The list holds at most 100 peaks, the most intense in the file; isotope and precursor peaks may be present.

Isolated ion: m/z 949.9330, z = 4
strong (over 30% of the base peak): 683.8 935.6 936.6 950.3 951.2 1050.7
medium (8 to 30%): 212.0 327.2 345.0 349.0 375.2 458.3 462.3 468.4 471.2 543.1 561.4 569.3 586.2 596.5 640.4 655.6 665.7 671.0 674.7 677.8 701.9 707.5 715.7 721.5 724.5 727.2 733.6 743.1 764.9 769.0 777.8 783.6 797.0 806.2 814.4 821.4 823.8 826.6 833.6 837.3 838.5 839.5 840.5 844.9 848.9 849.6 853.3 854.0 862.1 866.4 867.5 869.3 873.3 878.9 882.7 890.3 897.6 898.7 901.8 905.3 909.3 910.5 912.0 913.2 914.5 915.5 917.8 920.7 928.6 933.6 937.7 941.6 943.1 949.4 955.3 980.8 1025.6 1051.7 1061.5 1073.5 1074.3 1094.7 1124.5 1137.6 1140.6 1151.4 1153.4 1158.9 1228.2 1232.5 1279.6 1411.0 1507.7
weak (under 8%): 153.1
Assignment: (carb)-HGGYQPSDEHKTDLNPDNLQGGDDLDPNYVLSSR
Confidence: 0.90
Modifications: carbamylation on the N-terminus
Calculated monoisotopic mass: 3795.6997 Da
Intensity explained: 28%
Source protein: Creatine kinase B-type (Ckb, Q04447)
Taxon: Mus musculus
Observed mass: 3795.703 Da
Ion assignments:
a(1)	153.1
b(4)	458.3
y(4)	462.3
y(5)	561.4
b(5)-NH3	569.3
b(5)	586.2
b(18)+++	683.8
y(6)-NH3	707.5
y(6)	724.5
y(7)	838.5
y(7) 13C	839.5
b(15)++	862.1
y(8)	935.6
y(8) 13C	936.6
y(9)	1050.7
y(9) 13C	1051.7
b(11)	1279.6
y(14)	1507.7

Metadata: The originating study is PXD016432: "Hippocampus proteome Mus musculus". The analysed material came from Mus musculus. The protein sample was treated with trypsin for digestion. Spectra were recorded on Orbitrap Fusion ETD using HCD fragmentation. Fragments were measured at unit resolution, so match them within 0.5 m/z.